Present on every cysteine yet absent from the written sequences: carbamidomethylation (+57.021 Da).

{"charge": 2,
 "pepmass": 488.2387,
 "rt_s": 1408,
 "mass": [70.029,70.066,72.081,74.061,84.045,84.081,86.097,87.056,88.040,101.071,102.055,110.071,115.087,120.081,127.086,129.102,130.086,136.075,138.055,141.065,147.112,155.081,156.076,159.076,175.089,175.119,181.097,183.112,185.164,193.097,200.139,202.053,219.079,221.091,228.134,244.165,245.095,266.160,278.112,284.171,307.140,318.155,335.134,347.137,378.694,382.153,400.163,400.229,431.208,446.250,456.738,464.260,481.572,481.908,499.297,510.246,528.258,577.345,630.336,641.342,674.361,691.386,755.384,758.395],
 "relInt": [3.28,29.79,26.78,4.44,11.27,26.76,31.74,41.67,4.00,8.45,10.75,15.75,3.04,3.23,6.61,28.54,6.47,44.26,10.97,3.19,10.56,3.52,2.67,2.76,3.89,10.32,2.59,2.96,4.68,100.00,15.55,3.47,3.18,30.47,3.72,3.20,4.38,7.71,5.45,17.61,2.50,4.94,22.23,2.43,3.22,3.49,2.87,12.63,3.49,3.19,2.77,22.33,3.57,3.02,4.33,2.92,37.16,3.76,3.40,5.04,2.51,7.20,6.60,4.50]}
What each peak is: y1 at 147.112, y2 at 284.171, y3 at 431.208, y4 at 528.258, y5 at 641.342, y6 at 755.384, b2 at 221.091, b3 at 335.134, y1-H2O at 129.102, y1-NH3 at 130.086, y2-H2O at 266.160, y4-CH4SO at 464.260, y4-H2O at 510.246, y5-CH4SO at 577.345, y6-CH4SO at 691.386, a2 at 193.097, a3 at 307.140, int(NL-CO) at 200.139, int(NL) at 228.134, int(PM[Oxidation]) at 245.095, int(YN) at 278.112, int(PM[Oxidation]H) at 382.153, imm(P) at 70.066, imm(K-NH3) at 84.081, imm(L/I) at 86.097, imm(N) at 87.056, imm(H) at 110.071, imm(Y) at 136.075
Rank 1: GYNLPM[Oxidation]HK
Match confidence: near certain
Modifications: oxidation on M6
Calculated monoisotopic mass: 974.4644 Da
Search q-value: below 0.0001
Source protein: Ribosomal protein L4 (RPL4, A0A671VF19)
Taxon: Sparus aurata
Order not fixed by the main ion series: G1-Y2

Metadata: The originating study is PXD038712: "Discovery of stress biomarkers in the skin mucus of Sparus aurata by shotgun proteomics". Species: Sparus aurata. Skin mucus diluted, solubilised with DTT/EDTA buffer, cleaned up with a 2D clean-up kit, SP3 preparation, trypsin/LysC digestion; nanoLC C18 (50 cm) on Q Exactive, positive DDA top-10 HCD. The peptides come from proteins digested with trypsin. The mass spectrometer used for acquisition was Q Exactive.